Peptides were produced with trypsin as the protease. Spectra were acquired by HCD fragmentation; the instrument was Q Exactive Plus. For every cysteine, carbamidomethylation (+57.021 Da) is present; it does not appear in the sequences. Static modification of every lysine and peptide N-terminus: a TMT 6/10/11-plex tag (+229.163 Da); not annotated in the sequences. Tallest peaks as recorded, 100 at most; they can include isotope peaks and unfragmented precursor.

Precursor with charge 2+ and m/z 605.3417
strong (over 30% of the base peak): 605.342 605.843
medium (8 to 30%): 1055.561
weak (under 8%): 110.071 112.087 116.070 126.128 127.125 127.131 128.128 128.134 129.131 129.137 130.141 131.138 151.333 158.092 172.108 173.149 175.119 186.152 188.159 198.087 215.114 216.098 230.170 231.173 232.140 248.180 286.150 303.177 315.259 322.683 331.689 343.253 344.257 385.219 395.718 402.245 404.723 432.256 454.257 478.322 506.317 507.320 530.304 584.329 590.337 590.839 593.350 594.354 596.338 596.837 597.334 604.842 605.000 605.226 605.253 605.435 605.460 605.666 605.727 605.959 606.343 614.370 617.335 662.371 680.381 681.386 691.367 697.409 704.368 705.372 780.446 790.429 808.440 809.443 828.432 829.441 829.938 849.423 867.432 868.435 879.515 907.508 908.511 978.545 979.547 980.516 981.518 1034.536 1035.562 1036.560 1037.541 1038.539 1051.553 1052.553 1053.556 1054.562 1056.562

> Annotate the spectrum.
175.12: y1, 232.14: y2, 303.18: y3, 402.25: y4, 530.30: y5, 617.34: y6, 704.37: y7, 867.43: y8, 343.25: b1, 506.32: b2, 593.35: b3, 680.38: b4, 808.44: b5, 907.51: b6, 978.55: b7, 1035.56: b8, 158.09: y1-NH3, 215.11: y2-NH3, 286.15: y3-NH3, 385.22: y4-NH3, 849.42: y8-H2O, 662.37: b4-H2O, 790.43: b5-H2O, 315.26: a1, 478.32: a2, 780.45: a5, 879.52: a6, 596.34: precursor-H2O++, 605.34: precursor++, 198.09: internal SQ-H2O, 216.10: internal SQ, 112.09: immonium R-NH3, 230.17: intact tag, 126.13: reporter, 127.13: reporter, 127.13: reporter, 128.13: reporter, 128.13: reporter, 129.13: reporter, 129.14: reporter, 130.14: reporter, 131.14: reporter, 231.17: intact tag isotope, 344.26: b1 isotope, 507.32: b2 isotope, 594.35: b3 isotope, 596.84: precursor-H2O++ isotope, 597.33: precursor-H2O++ 2nd isotope, 681.39: b4 isotope, 705.37: y7 isotope, 809.44: b5 isotope, 868.44: y8 isotope, 908.51: b6 isotope, 979.55: b7 isotope, 1036.56: b8 isotope

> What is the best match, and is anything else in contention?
{"LYSSQVAGR": 0.99}

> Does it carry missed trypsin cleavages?
None.

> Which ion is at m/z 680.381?
What appears at m/z 680.381 is b4, namely the first 4 residues (LYSS), charge 1+.

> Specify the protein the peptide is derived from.
Short/branched chain specific acyl-CoA dehydrogenase, mitochondrial (CTHT_0037110, G0S7P9, Chaetomium thermophilum), residues 374 to 382.

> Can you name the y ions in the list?
y1, y2, y3, y4, y5, y6, y7 and y8.